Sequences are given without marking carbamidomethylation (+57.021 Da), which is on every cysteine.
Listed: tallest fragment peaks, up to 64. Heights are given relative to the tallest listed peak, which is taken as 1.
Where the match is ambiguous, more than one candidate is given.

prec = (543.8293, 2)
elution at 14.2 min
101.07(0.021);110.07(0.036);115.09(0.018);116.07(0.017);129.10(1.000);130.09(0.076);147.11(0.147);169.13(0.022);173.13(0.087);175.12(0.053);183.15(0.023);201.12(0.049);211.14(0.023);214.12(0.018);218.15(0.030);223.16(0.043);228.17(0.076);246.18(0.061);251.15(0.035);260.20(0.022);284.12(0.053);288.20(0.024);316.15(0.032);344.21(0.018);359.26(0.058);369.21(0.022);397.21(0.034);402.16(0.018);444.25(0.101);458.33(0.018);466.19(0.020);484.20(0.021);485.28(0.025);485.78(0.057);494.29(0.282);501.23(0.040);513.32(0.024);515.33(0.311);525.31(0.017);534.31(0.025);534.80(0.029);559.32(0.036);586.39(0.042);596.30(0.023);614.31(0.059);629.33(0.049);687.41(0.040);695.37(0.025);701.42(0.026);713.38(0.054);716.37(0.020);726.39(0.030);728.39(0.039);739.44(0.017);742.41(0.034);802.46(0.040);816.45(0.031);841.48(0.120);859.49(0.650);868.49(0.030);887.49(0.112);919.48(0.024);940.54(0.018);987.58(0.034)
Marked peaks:
m/z 147.11: y1+
m/z 246.18: y2+
m/z 359.26: y3+
m/z 458.33: y4+
m/z 586.39: y5+
m/z 701.42: y6+
m/z 802.46: y7+
m/z 859.49: y8+
m/z 987.58: y9+
m/z 494.29: y9++
m/z 228.17: b2+
m/z 629.33: b6+
m/z 728.39: b7+
m/z 841.48: b8+
m/z 940.54: b9+
m/z 129.10: y1-H2O+
m/z 130.09: y1-NH3+
m/z 485.28: y9-H2O++
m/z 485.78: y9-NH3++
m/z 211.14: b2-NH3+
m/z 369.21: b4-NH3+
m/z 402.16: int(GTDQ)
m/z 101.07: Q immonium
Best hit: VKGTDQVLVK, near certain, 99%
Mods: none | Chemical formula: C48H87N13O15 | Share of listed intensity explained: 63% | Bond coverage: 9 of 9 | Protein: Titin (TTN, Q8WZ42) | Position in protein: 32211-32220 | Species: Homo sapiens

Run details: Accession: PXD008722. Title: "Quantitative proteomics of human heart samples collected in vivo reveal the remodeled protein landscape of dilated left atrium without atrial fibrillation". The specimen is from Homo sapiens. Sample details: material: right atrium biopsy; clinical group: mitral valve regurgitation; fraction: 3. Proteolytic enzyme: trypsin. Fragmentation by HCD; spectra measured on Q Exactive.